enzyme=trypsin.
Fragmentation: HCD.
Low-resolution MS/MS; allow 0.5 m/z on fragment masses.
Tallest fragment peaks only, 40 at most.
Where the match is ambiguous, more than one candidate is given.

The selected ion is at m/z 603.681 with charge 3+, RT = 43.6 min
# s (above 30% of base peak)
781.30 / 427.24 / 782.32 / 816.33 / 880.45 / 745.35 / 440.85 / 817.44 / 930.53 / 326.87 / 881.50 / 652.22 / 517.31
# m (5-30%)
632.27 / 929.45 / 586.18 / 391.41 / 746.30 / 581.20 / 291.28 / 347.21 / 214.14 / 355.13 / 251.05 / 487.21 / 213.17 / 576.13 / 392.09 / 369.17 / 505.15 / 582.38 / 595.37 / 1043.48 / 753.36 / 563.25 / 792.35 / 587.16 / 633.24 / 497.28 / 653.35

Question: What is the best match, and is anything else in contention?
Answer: RAAQPGAEVLAIDGITVK
Probability: 0.99

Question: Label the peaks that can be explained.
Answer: b8 at 781.30, b4 at 427.24, y8 at 816.33, b9 at 880.45, y7 at 745.35, b9^2 at 440.85, b7^2 at 326.87, b7 at 652.22, y5 at 517.31, y6 at 632.27, y9 at 929.45, b8^2 at 391.41, y7 iso1 at 746.30, b6 at 581.20, b6^2 at 291.28, y3 at 347.21, b4^2 at 214.14, a8 at 753.36, b6-H2O at 563.25, y6 iso1 at 633.24, b10^2 at 497.28, b7 iso1 at 653.35

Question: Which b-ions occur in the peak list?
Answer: b4, b6, b7, b8, b9 and b10.

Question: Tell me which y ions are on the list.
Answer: y3, y5, y6, y7, y8 and y9.

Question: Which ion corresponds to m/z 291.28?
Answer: The signal at m/z 291.28 is annotated b6^2: the first 6 residues (RAAQPG), charge 2+.

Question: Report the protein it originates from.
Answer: Guanosine import ATP-binding protein NupO (nupO, O05253), residues 248 to 265.